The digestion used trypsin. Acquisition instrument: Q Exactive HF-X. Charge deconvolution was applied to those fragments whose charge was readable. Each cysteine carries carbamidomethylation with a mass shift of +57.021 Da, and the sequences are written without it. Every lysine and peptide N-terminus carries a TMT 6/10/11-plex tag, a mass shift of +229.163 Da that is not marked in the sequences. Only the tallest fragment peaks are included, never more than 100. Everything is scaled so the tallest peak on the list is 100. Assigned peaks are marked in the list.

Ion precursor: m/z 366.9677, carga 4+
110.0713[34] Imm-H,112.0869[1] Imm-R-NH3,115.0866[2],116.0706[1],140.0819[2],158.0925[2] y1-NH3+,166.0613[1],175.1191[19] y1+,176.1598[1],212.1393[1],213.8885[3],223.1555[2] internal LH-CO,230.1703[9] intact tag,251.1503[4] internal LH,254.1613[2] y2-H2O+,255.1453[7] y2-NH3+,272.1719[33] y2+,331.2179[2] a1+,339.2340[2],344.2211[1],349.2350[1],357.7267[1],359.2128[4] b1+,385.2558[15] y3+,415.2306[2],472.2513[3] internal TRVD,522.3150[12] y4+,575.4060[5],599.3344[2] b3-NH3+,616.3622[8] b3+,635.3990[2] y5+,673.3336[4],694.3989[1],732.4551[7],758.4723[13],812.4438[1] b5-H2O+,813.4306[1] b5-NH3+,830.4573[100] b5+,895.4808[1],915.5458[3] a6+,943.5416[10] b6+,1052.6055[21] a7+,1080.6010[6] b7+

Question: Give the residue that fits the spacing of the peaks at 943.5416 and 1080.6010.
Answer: Between the peaks lies a gap of 137.0594, matching histidine (H), for which the residue mass is 137.0589.

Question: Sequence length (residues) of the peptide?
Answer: Length: 10 residues.

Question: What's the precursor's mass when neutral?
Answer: 1463.842 Da, from (m/z − 1.00728) × 4.

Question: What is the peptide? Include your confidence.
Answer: ETRVDLHLPR, probability 99%

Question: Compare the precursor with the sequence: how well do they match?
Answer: The deviation from the calculated m/z of 366.9676 is +0.4 ppm.

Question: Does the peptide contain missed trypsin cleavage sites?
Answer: Total missed: 1 (after R3).

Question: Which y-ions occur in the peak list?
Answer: y1, y2, y3, y4 and y5.